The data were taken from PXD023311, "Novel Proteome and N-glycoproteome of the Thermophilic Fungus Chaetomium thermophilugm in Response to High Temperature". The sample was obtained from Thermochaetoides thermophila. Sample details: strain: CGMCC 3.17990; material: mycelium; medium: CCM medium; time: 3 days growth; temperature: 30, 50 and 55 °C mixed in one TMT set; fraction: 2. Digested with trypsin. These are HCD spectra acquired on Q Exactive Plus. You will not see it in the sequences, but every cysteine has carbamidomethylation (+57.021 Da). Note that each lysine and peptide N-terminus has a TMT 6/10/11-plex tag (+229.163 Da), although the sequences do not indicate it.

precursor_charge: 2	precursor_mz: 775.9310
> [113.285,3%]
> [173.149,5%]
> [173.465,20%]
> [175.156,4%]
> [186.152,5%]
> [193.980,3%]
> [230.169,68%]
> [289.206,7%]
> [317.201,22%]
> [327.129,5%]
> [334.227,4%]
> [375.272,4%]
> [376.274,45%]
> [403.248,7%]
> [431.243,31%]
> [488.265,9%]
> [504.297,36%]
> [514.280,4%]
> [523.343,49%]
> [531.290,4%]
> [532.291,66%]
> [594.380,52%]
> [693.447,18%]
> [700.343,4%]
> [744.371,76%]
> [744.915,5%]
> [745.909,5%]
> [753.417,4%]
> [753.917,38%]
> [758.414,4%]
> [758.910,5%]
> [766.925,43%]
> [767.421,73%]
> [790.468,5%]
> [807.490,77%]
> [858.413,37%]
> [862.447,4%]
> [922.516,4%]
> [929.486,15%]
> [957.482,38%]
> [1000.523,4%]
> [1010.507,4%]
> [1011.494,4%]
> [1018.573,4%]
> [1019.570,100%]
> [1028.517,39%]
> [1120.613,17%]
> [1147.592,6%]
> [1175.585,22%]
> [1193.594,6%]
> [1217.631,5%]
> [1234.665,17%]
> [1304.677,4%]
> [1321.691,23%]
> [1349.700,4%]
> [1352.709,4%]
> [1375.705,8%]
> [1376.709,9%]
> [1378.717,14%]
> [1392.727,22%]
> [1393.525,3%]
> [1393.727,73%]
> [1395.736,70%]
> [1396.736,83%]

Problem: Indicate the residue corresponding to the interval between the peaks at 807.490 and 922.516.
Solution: The match is asparagine (N) with deamidation: gap 115.026, residue mass 115.027.

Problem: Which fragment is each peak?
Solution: cleaved tag = 230.169; a1 = 289.206; b1 = 317.201; int PN[Deamidated]N = 327.129; y1 = 376.274; a2 = 403.248; b2 = 431.243; a3 = 504.297; b3-18 = 514.280; y2 = 523.343; b3 = 532.291; y3 = 594.380; y4 = 693.447; b5 = 744.371; p-18^2+ = 766.925; p-17^2+ = 767.421; y5-17 = 790.468; y5 = 807.490; b6 = 858.413; y6 = 922.516; a7 = 929.486; b7 = 957.482; a8 = 1000.523; b8-18 = 1010.507; b8-17 = 1011.494; y7 = 1019.570; b8 = 1028.517; y8 = 1120.613; a9 = 1147.592; b9 = 1175.585; y9-17 = 1217.631; y9 = 1234.665

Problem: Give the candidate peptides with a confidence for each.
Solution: SNTPN[Deamidated]NVAFK
Confidence: almost certain, 99%

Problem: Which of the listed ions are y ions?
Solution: y1, y2, y3, y4, y5, y6, y7, y8 and y9.